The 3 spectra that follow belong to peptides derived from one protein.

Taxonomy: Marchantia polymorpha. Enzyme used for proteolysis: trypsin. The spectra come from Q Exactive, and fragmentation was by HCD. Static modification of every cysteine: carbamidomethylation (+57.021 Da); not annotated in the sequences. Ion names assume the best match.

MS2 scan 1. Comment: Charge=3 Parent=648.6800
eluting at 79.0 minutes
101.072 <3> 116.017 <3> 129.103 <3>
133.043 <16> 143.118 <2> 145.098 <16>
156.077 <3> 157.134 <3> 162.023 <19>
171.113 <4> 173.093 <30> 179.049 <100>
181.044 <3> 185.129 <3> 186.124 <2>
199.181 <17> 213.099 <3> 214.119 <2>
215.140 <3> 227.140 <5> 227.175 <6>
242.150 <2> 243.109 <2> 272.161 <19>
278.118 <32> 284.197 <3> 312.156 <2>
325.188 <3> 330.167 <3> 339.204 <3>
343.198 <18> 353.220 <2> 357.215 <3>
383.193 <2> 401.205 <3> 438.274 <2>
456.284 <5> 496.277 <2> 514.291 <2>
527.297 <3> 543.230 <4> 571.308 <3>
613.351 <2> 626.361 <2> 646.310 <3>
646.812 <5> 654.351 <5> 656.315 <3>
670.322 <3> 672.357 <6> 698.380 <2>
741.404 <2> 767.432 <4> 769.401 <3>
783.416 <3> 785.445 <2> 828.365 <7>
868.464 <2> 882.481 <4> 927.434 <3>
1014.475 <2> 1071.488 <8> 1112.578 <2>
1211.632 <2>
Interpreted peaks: {"y1": 179.049, "y2": 278.118, "b2": 173.093, "b3": 272.161, "b4": 343.198, "b5": 456.284, "b6": 571.308, "b7": 672.357, "b8": 785.445, "b4-H2O": 325.188, "b5-H2O": 438.274, "b7-H2O": 654.351, "b8-H2O": 767.432, "a2": 145.098, "AV-CO internal": 143.118, "AI-CO internal": 157.134, "AV internal": 171.113, "AI internal": 185.129, "KG internal": 186.124, "IL-CO internal": 199.181, "NV internal": 214.119, "TI internal": 215.140, "IL internal": 227.175, "AVA internal": 242.150, "NQ internal": 243.109, "VAI internal": 284.197, "IDT-H2O internal": 312.156, "IDT internal": 330.167, "AIDT internal": 401.205, "Q immonium": 101.072, "C(cam) immonium": 133.043}
Peptide matches:
1. TAVAIDTILNQKGQNVVC (0.99)

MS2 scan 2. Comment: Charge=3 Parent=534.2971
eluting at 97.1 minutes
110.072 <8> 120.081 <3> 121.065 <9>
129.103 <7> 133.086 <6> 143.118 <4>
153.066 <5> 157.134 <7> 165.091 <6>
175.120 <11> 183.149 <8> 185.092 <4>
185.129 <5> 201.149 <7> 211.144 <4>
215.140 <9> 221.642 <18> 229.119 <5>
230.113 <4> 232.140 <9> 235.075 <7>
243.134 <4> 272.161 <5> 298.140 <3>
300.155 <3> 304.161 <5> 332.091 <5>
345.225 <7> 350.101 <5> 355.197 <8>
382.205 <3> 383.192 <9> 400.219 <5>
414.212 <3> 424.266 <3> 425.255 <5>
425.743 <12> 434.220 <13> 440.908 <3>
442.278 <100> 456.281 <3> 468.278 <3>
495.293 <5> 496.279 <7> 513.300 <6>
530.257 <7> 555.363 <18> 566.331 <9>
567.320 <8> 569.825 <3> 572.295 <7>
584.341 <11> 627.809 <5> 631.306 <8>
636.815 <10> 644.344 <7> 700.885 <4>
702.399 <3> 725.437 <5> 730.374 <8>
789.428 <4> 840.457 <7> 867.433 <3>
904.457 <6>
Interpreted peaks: {"y1": 175.120, "y2": 232.140, "y3": 345.225, "y4": 442.278, "y4 2+": 221.642, "y5": 555.363, "y6": 702.399, "y7": 789.428, "y8": 904.457, "b2": 230.113, "b4": 400.219, "b5": 513.300, "b6": 584.341, "y4-H2O": 424.266, "y4-NH3": 425.255, "y8-CH4SO": 840.457, "b4-H2O": 382.205, "b4-NH3": 383.192, "b5-H2O": 495.293, "b5-NH3": 496.279, "b6-H2O": 566.331, "b6-NH3": 567.320, "IA-CO internal": 157.134, "IP-CO internal": 183.149, "IA internal": 185.129, "IP internal": 211.144, "ID internal": 229.119, "SM(ox) internal": 235.075, "TGL internal": 272.161, "AID internal": 300.155, "DSM(ox)-H2O internal": 332.091, "DSM(ox) internal": 350.101}
Peptide matches:
1. QTGLIAIDSM(ox)IPIGR (0.99)

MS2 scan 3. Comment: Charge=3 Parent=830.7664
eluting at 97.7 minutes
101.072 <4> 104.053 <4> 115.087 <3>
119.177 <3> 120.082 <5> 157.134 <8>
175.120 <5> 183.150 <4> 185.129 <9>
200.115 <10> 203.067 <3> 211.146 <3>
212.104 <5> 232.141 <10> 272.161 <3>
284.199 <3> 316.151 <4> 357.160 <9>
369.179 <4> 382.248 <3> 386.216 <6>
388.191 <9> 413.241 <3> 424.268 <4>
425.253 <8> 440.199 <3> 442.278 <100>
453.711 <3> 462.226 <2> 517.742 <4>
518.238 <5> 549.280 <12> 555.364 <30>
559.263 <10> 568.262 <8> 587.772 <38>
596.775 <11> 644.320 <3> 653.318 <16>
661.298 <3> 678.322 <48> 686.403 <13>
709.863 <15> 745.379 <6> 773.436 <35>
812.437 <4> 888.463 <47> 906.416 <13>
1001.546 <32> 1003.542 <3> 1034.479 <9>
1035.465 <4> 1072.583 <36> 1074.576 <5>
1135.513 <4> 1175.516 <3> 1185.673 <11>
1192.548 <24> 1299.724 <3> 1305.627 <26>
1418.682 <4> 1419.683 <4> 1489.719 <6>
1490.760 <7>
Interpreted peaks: {"y1": 175.120, "y2": 232.141, "y4": 442.278, "y5": 555.364, "y6": 686.403, "y7": 773.436, "y8": 888.463, "y9": 1001.546, "y10": 1072.583, "y11": 1185.673, "b1": 200.115, "b3": 386.216, "b4": 549.280, "b5": 678.322, "b6 2+": 388.191, "b7": 906.416, "b7 2+": 453.711, "b8": 1034.479, "b8 2+": 517.742, "b9": 1135.513, "b9 2+": 568.262, "b10": 1192.548, "b10 2+": 596.775, "b11": 1305.627, "b11 2+": 653.318, "b12 2+": 709.863, "b13 2+": 745.379, "y4-H2O": 424.268, "y4-NH3": 425.253, "b5-NH3": 661.298, "b9-H2O 2+": 559.263, "b10-NH3": 1175.516, "b10-H2O 2+": 587.772, "b11-H2O 2+": 644.320, "IA-CO internal": 157.134, "IP-CO internal": 183.150, "IA internal": 185.129, "DS internal": 203.067, "IP internal": 211.146, "TGL internal": 272.161, "GLI internal": 284.199, "IDS internal": 316.151, "PMQ internal": 357.160, "IAID internal": 413.241, "Q immonium": 101.072, "M immonium": 104.053}
Peptide matches:
1. (carb)-RSVYEPMQTGLIAIDSMIPIGR (0.85)

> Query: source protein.
ATP synthase subunit alpha, chloroplastic (atpA, P06283).

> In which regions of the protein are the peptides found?
RSVYEPMQTGLIAIDSMIPIGR (141-162), QTGLIAIDSMIPIGR (148-162), TAVAIDTILNQKGQNVVC (177-194).

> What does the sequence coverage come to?
40 of its 507 residues (8%).